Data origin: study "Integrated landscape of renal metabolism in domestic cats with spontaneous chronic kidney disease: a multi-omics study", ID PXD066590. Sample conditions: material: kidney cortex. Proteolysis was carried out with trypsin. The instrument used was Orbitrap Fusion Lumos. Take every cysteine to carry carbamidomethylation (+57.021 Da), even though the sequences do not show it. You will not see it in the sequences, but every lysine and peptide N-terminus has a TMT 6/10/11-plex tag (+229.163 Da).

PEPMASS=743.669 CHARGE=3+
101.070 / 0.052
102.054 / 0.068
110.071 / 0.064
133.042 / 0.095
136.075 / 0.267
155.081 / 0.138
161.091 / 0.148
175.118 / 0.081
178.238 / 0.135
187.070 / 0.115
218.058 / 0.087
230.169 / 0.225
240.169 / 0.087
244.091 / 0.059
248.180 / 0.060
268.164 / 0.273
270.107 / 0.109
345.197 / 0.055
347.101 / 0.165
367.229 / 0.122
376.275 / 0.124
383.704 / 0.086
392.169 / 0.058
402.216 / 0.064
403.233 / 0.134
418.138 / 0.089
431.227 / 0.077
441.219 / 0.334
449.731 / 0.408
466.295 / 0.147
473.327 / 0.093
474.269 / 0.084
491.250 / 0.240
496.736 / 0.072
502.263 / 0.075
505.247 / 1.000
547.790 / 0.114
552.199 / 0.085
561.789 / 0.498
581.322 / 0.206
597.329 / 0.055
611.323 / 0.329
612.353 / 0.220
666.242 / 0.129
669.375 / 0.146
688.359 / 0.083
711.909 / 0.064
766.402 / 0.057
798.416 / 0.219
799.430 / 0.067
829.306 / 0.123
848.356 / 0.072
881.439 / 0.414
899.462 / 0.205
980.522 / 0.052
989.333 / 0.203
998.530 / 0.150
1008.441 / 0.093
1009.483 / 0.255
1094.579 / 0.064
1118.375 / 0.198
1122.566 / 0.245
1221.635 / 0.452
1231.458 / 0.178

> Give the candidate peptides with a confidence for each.
* DGPLGETVLECYNCGCR | 0.99

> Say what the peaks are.
E immonium 102.054
C(cam) immonium 133.042
Y immonium 136.075
y1 175.118
cleaved tag 230.169
int(GPL) 268.164
b1 345.197
y3 392.169
b2 402.216
y4 552.199
b4 612.353
y5 666.242
b5 669.375
b6 798.416
y6 829.306
b7 899.462
b8-H2O 980.522
y7 989.333
b8 998.530
y8 1118.375
y9 1231.458